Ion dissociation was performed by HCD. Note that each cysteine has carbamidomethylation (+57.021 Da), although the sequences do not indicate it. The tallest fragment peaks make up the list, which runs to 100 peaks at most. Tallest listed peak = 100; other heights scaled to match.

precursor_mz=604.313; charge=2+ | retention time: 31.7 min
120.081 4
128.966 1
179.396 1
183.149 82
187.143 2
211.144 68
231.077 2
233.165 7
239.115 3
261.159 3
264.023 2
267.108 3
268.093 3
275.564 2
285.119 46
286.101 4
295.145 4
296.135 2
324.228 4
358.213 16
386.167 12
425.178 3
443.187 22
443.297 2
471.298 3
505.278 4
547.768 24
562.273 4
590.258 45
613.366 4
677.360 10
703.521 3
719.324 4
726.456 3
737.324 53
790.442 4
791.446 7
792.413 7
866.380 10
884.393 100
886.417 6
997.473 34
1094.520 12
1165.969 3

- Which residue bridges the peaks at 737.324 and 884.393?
  The residue mass of phenylalanine (F) is 147.068, which matches the gap of 147.069.

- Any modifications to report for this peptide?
  None to report.

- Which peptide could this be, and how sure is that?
  1. LPIFFFGTHE (confident, 99%)

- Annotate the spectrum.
  - y2, 285.119
- y3, 386.167
- y4, 443.187
- y5, 590.258
- y6, 737.324
- y7, 884.393
- y8, 997.473
- y9, 1094.520
- y9++, 547.768
- b2, 211.144
- b3, 324.228
- b4, 471.298
- y2-H2O, 267.108
- y4-H2O, 425.178
- y7-H2O, 866.380
- a2, 183.149
- int IF-CO, 233.165
- int TH, 239.115
- int IF, 261.159
- int FF, 295.145
- int GTH, 296.135
- int PIF, 358.213
- int PIFF, 505.278
- Imm-F, 120.081

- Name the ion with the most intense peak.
  That peak, m/z 884.393, is y7: the last 7 residues (FFFGTHE), charge 1+.